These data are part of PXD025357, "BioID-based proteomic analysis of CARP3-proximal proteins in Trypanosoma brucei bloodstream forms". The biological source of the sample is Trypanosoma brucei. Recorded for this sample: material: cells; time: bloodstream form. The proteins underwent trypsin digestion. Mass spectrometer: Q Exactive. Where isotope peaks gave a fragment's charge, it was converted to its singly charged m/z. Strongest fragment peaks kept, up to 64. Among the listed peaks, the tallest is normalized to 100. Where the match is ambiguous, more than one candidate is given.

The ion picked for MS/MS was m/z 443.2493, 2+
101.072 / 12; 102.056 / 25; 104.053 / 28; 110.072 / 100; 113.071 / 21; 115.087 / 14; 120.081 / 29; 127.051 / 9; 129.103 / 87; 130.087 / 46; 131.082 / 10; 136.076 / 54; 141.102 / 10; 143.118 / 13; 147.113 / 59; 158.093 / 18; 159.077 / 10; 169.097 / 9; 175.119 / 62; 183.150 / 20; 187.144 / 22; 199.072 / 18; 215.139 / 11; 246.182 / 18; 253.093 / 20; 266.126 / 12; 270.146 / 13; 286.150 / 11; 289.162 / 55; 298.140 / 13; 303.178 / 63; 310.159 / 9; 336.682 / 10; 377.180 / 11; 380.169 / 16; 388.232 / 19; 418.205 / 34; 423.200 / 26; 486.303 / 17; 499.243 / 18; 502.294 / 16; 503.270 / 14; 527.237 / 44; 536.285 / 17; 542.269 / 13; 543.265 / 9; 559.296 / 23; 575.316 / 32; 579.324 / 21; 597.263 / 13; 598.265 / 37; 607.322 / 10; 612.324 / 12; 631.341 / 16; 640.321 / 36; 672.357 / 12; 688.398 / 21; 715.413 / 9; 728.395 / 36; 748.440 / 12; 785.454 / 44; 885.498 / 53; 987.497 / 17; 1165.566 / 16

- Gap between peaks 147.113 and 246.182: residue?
  The interval measures 99.069 and matches valine (V), residue mass 99.068.

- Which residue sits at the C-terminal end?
  K (lysine).

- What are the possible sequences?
  HQNFLVK
ID confidence: 99%

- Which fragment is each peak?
  - immonium Q, 101.072
- immonium H, 110.072
- immonium F, 120.081
- y1-18, 129.103
- y1-17, 130.087
- y1, 147.113
- y2, 246.182
- b2, 266.126
- b3, 380.169
- a4, 499.243
- b4, 527.237
- a5, 612.324
- b5, 640.321
- y6, 748.440
- precursor, 885.498

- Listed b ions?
  b2, b3, b4 and b5.

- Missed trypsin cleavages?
  Zero.

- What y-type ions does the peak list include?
  y1, y2 and y6.

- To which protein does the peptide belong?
  RING-type E3 ubiquitin transferase (Tb11.02.1690, Q385Z6), residues 300 to 306.